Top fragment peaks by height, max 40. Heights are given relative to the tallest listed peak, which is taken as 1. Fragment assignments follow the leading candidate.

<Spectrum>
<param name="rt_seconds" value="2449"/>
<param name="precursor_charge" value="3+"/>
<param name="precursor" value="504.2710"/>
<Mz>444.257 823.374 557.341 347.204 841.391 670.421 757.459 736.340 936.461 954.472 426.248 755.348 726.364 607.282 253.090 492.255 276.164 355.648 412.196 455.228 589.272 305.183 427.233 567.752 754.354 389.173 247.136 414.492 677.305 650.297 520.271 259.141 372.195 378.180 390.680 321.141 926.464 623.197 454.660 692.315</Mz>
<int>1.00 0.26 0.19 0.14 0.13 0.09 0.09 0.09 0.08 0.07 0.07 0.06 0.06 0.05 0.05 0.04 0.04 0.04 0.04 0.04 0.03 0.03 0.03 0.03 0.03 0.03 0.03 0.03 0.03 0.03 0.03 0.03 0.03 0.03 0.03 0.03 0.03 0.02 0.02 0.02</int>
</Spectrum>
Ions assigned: 276.164: y2+; 347.204: y3+; 444.257: y4+; 557.341: y5+; 670.421: y6+; 757.459: y7+; 253.090: b2+; 607.282: b6+; 754.354: b7+; 841.391: b8+; 954.472: b9+; 259.141: y2-NH3+; 426.248: y4-H2O+; 427.233: y4-NH3+; 589.272: b6-H2O+; 736.340: b7-H2O+; 823.374: b8-H2O+; 412.196: b8-H2O++; 936.461: b9-H2O+
Peptide: DHGPLSFSLLPATR
Confidence: 99%
Competing matches: nothing close
PTMs: none
Formula: C68H107N19O20
Calculated monoisotopic mass: 1509.7940 Da
Error: -1.9 ppm
Matched intensity: 79%
Residues whose order the peaks leave open: D1-H2, G3-S6, T13-R14

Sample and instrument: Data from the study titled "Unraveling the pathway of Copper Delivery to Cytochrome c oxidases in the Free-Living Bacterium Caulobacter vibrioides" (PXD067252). Sample from Caulobacter vibrioides NA1000. Recorded for this sample: strain: NA1000; material: whole cells. Protease for the digest: trypsin. The instrument in this experiment was timsTOF Pro.